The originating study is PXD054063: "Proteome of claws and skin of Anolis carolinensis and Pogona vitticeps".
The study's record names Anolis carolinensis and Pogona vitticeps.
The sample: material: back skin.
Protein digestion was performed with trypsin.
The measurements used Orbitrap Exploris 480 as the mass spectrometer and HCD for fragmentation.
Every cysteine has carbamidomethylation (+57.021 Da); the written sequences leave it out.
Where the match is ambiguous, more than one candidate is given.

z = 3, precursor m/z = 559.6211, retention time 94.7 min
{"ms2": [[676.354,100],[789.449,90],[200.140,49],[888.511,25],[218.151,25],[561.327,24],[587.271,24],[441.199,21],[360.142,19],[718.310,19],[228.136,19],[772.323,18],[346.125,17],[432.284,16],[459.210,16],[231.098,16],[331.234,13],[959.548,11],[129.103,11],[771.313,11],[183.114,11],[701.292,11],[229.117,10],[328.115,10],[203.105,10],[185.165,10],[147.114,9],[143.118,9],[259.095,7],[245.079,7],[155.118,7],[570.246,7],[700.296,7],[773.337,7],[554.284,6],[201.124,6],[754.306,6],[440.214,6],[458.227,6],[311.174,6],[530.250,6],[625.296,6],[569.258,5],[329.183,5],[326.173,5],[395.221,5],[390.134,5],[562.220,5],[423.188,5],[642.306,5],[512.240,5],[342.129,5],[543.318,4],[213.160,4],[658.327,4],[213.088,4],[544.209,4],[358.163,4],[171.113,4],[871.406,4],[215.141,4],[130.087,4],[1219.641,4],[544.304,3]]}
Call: NLTEEMAVLDETIAK
Estimated confidence: 0.99
Modifications: none
Chemical formula: C71H121N17O27S
Share of listed intensity explained: 76%
Order not shown by the fragments: N1-L2
Explained peaks: 147.114 = y1, 218.151 = y2, 331.234 = y3, 432.284 = y4, 561.327 = y5, 676.354 = y6, 395.221 = y7 2+, 888.511 = y8, 959.548 = y9, 1219.641 = y11, 228.136 = b2, 329.183 = b3, 458.227 = b4, 587.271 = b5, 718.310 = b6, 129.103 = y1-H2O, 130.087 = y1-NH3, 201.124 = y2-NH3, 543.318 = y5-H2O, 544.304 = y5-NH3, 311.174 = b3-H2O, 440.214 = b4-H2O, 441.199 = b4-NH3, 569.258 = b5-H2O, 570.246 = b5-NH3, 700.296 = b6-H2O, 701.292 = b6-NH3, 772.323 = b7-NH3, 200.140 = a2, 143.118 = internal AV-CO, 171.113 = internal AV, 185.165 = internal VL-CO, 203.105 = internal TE-CO, 213.088 = internal TE-H2O, 213.160 = internal VL, 215.141 = internal LT, 231.098 = internal TE, 245.079 = internal DE, 259.095 = internal EE, 328.115 = internal DET-H2O, 342.129 = internal TEE-H2O, 346.125 = internal DET, 358.163 = internal LDE, 360.142 = internal TEE, 390.134 = internal EEM, 459.210 = internal LDET